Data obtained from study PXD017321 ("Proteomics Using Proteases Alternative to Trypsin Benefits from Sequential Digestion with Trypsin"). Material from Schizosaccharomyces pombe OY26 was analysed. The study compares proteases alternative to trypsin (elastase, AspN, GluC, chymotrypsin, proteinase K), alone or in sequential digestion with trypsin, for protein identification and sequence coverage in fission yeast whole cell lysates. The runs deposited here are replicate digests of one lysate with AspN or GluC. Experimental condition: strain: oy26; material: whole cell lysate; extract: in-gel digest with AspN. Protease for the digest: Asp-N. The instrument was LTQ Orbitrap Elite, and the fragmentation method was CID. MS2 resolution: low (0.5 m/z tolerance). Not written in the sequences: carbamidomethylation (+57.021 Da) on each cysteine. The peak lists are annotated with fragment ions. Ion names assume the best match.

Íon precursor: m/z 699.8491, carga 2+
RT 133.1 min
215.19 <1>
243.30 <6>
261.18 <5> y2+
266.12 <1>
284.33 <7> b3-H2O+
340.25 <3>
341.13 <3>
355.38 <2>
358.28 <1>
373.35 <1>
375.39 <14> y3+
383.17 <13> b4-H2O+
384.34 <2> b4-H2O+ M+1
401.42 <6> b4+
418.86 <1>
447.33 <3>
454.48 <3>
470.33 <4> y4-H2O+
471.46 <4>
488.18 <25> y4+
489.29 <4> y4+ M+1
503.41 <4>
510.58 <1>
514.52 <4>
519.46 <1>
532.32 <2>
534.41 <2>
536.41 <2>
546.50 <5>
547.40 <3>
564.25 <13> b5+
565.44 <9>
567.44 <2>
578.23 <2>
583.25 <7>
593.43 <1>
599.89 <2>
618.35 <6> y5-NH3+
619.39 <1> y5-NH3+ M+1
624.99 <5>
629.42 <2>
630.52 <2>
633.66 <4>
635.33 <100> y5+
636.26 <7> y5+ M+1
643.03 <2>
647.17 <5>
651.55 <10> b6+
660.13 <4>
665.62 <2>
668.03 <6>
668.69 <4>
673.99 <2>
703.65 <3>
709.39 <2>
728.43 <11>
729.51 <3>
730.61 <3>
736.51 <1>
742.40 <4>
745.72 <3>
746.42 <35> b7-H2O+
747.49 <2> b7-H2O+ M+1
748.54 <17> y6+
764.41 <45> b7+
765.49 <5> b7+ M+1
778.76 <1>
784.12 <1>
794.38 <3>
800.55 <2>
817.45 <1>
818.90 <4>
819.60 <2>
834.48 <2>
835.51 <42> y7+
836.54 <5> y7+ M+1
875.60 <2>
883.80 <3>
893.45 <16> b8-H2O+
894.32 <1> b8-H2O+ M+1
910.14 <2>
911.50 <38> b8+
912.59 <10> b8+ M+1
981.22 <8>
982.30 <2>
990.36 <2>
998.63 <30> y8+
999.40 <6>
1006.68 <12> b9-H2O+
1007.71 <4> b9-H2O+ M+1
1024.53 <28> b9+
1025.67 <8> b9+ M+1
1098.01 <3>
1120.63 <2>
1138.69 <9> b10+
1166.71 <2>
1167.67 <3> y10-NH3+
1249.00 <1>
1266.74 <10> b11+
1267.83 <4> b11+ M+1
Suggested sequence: DVSVYSLFLNQN
ID confidence: very high, 99%
Mods: none
Molecular formula: C63H95N15O21
Monoisotopic mass: 1397.6827 Da
Order not fixed by the main ion series: D1-V4